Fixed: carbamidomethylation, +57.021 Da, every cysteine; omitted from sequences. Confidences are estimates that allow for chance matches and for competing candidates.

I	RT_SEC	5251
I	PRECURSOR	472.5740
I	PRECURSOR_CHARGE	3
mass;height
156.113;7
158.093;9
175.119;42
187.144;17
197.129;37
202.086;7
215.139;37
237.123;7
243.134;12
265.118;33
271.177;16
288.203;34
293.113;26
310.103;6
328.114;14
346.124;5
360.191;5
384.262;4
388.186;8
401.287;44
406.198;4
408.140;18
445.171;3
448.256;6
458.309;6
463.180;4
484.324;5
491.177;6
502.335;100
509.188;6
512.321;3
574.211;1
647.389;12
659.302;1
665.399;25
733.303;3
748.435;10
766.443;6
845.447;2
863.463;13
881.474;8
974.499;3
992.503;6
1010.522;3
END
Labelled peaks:
y1+: 175.119
y2+: 288.203
y3+: 401.287
y4+: 502.335
y5+: 665.399
y6+: 766.443
y7+: 881.474
y8+: 1010.522
b2+: 243.134
b3+: 406.198
y1-NH3+: 158.093
y2-NH3+: 271.177
y3-NH3+: 384.262
y4-H2O+: 484.324
y5-H2O+: 647.389
y6-H2O+: 748.435
y7-H2O+: 863.463
y8-H2O+: 992.503
b3-H2O+: 388.186
b6-H2O+: 733.303
a2+: 215.139
int TY-CO: 237.123
int TY: 265.118
int YE: 293.113
int EDT-H2O: 328.114
int EDT: 346.124
int YED: 408.140
int YEDT: 509.188
Proposed peptide: EIYEDTYTLLR - 99%
Mods: none | Elemental formula: C64H98N14O22 | Calculated mass: 1414.6980 Da | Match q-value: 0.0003

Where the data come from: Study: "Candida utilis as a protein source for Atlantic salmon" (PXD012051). Biological source: Salmo salar. Recorded for this sample: material: blood plasma. The peptides come from proteins digested with trypsin. MS/MS acquired on Q Exactive.